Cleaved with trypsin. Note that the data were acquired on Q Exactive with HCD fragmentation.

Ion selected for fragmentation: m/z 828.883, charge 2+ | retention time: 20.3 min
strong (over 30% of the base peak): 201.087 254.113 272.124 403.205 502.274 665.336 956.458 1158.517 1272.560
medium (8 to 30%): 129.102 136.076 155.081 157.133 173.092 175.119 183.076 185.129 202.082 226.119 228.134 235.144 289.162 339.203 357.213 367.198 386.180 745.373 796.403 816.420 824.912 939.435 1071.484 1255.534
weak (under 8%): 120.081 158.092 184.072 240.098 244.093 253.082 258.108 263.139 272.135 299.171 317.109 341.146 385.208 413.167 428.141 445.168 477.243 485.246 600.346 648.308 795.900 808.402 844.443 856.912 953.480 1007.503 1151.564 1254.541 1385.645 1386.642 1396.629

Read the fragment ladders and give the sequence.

Neutral mass 1655.751 Da (precursor m/z 828.883, 2+).

y series, reading in from the C-terminus, initial value water plus a proton (19.018):
y1 175.119: +156.101 = R
y2 289.162: +114.043 = N
y3 403.205: +114.043 = N
y4 502.274: +99.069 = V
y5 665.336: +163.062 = Y
y7 956.458: +291.122 = a gap (could be Q + Y, in either order)
y8 1071.484: +115.026 = D
y9 1158.517: +87.033 = S
y10 1272.560: +114.043 = N
y11 1385.645: +113.085 = L/I
Remaining mass between the last y ion and MH+: 271.11 = a gap (could be D + R, in either order)

The b ions, taken from the N-terminus, build up from a proton (1.007):
b2 201.087: +200.080 = a gap (could be A + E, in either order)
b3 272.124: +71.037 = A
b4 385.208: +113.084 = L/I

Result: <200.080>ALNSD<291.122>YVNNR, incomplete where a mass is shown. Any L could be I.

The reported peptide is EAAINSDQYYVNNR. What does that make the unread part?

EA accounts for the 200.080 gap (calc. 200.080).
QY accounts for the 291.122 gap (calc. 291.122).
Its calculated mass is 1655.754 Da, and the precursor gives 1655.751.

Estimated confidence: confident
Fragment assignments:
y_1	175.119
y_2	289.162
y_3	403.205
y_4	502.274
y_5	665.336
y_7	956.458
y_8	1071.484
y_9	1158.517
y_10	1272.560
y_11	1385.645
b_2	201.087
b_3	272.124
b_4	385.208
y_1-NH3	158.092
y_2-NH3	272.135
y_3-NH3	386.180
y_4-NH3	485.246
y_5-NH3	648.308
y_7-NH3	939.435
y_10-NH3	1255.534
b_2-H2O	183.076
b_3-H2O	254.113
b_4-H2O	367.198
a_2	173.092
a_4	357.213
internal-AI-CO	157.133
internal-NS-H2O	184.072
internal-AI	185.129
internal-NS	202.082
internal-IN	228.134
internal-YV-CO	235.144
internal-DQ	244.093
internal-YV	263.139
internal-AIN	299.171
internal-NSD	317.109
internal-NSDQ	445.168
immonium Y	136.076
y_11 13C	1386.642